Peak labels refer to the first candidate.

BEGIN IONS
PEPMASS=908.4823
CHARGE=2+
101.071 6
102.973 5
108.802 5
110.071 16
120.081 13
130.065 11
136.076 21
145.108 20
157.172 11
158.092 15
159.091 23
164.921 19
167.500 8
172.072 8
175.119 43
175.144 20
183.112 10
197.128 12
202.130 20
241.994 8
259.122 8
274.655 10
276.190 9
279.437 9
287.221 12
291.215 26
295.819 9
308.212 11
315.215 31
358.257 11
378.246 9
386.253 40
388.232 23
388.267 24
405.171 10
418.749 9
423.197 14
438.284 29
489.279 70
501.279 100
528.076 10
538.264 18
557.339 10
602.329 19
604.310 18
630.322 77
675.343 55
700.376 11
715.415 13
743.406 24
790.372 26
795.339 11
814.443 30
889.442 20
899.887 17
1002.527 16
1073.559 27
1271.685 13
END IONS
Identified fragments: 291.215 (y1) | 388.232 (y2) | 489.279 (y3) | 604.310 (y4) | 675.343 (y5) | 790.372 (y6) | 889.442 (y7) | 1002.527 (y8) | 1073.559 (y9) | 202.130 (b1) | 315.215 (b2) | 386.253 (b3) | 501.279 (b4) | 630.322 (b5) | 743.406 (b6) | 814.443 (b7) | 287.221 (a2) | 358.257 (a3) | 602.329 (a5) | 715.415 (a6) | 145.108 (whole tag)
First choice: [+144.1021]-GLADELALVDADTN[-17.0265]K[+144.1021] [0.75]

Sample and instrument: Source organism: Mus musculus. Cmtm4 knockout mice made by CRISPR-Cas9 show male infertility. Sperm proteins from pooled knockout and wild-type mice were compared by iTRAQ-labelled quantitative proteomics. Cleavage enzyme: trypsin. MS instrument: Q Exactive.